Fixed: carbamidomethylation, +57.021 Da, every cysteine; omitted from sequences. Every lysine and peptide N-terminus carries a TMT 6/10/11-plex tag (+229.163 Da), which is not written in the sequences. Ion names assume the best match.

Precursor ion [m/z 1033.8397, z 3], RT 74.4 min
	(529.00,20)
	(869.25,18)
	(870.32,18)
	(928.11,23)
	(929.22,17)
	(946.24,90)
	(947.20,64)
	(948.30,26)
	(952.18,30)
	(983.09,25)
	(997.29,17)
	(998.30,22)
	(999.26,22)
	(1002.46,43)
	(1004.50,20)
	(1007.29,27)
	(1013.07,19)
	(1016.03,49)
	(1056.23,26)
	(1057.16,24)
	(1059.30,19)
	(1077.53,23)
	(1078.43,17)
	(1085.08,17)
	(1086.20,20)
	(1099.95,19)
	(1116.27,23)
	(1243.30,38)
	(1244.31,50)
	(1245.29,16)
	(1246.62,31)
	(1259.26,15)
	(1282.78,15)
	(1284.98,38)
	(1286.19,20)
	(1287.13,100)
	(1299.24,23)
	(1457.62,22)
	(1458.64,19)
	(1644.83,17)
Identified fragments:
mz,ion
869.25,y9
998.30,y10 +E
1243.30,y13 +GTS
1457.62,y15 +TL
1077.53,y23++
946.24,b7
1116.27,b21++
947.20,b7 isotope
1458.64,y15 isotope
Ranking:
1. ANDDSTIPLTGAAGETLGTSEGTSAGSHPR | low, 60%
Neutral mass: 3098.497 Da

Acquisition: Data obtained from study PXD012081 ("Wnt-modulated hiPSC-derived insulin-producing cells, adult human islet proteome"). Source species: Homo sapiens. The sample: run type: fraction series; material: hiPSC-derived pancreatic endocrine cells and adult pancreatic islets (mixed in TMT pool); extract: basic pH reversed-phase peptide fraction. The digest was prepared with trypsin. Precursors were fragmented using CID; instrument: Orbitrap Fusion. Low-resolution MS/MS; allow 0.5 m/z on fragment masses.